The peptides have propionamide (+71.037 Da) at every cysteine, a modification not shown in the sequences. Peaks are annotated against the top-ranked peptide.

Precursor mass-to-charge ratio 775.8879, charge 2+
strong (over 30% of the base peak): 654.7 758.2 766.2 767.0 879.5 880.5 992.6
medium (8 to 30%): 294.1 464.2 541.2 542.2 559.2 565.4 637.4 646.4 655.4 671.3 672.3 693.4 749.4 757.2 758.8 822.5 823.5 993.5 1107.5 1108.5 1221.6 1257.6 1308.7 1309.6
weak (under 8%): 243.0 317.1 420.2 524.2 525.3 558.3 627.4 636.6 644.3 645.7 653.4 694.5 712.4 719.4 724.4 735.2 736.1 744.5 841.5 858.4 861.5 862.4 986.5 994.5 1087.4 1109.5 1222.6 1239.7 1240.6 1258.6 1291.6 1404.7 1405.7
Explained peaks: {"y8": 879.5, "y8 M+1": 880.5, "y12++": 654.7, "y9": 992.6, "y12": 1308.7, "y10": 1107.5, "y7": 822.5, "y6": 693.4, "y9 M+1": 993.5, "y10 M+1": 1108.5, "y12 M+1": 1309.6, "b6": 672.3, "y5": 565.4, "y4": 464.2, "b5": 559.2, "b12": 1257.6, "b5-H2O": 541.2, "y2": 294.1, "y7 M+1": 823.5, "y11": 1221.6, "y11 M+1": 1222.6, "y13++": 719.4, "y6 M+1": 694.5, "b13": 1404.7, "b8": 858.4, "b12 M+1": 1258.6, "b12-NH3": 1240.6, "b2": 243.0, "y8-H2O": 861.5, "b10": 1087.4, "b8-NH3": 841.5, "b13 M+1": 1405.7, "b9": 986.5, "y12-NH3": 1291.6, "b12-H2O": 1239.7, "b7-NH3": 712.4, "a6": 644.3}
Sequences that fit:
1) LESNDLGEQTGLFK (high)
Modifications: none | Elemental formula: C67H107N17O25 | Calculated monoisotopic mass: 1549.7624 Da | Intensity explained: 65% | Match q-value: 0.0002 | Residues the ladder does not order: G11-L12

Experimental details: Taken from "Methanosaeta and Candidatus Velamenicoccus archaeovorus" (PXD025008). Experimental condition: run type: fraction series; organism: Methanosaeta and Candidatus Velamenicoccus archaeovorus (enrichment culture); material: cells; medium: methanogenic medium with limonene as carbon source; extract: 10 000 S pellet (10kS cells); fraction: gel slice 02. Enzyme: trypsin. Instrument used: LTQ Orbitrap Velos. Fragmentation used: CID. Low-resolution MS/MS; allow 0.5 m/z on fragment masses.